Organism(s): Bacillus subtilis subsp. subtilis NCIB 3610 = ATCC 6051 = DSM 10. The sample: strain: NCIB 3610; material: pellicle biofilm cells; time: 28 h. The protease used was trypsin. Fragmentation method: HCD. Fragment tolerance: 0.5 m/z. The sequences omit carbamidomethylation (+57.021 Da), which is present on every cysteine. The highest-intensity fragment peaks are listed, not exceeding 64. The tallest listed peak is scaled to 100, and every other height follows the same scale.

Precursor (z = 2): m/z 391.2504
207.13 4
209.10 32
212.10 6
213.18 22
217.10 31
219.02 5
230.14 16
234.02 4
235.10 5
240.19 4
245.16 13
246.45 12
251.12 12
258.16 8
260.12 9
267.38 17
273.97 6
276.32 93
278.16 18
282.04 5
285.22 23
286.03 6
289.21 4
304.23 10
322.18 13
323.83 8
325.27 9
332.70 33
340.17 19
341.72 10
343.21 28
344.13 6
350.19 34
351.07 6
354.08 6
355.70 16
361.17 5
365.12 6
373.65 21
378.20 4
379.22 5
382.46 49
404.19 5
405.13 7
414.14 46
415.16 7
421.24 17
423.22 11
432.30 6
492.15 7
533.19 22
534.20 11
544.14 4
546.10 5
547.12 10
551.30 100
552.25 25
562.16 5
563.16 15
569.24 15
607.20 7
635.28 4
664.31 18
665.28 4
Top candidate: VIHALTK
Confidence: secure
Mods: none; Theoretical neutral mass: 780.4858 Da; Cleavages seen: 5 of 6; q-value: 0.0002; From protein: Transaldolase (tal, P19669); Organism: Bacillus subtilis
Matched peaks: b2 at 213.18; y4(2+) at 217.10; y2-18 at 230.14; y5(2+) at 285.22; a3 at 322.18; y6(2+) at 341.72; y3-18 at 343.21; b3 at 350.19; b3 iso1 at 351.07; y3 at 361.17; precursor-18(2+) at 382.46; b4 at 421.24; y4 at 432.30; y5 at 569.24; b6 at 635.28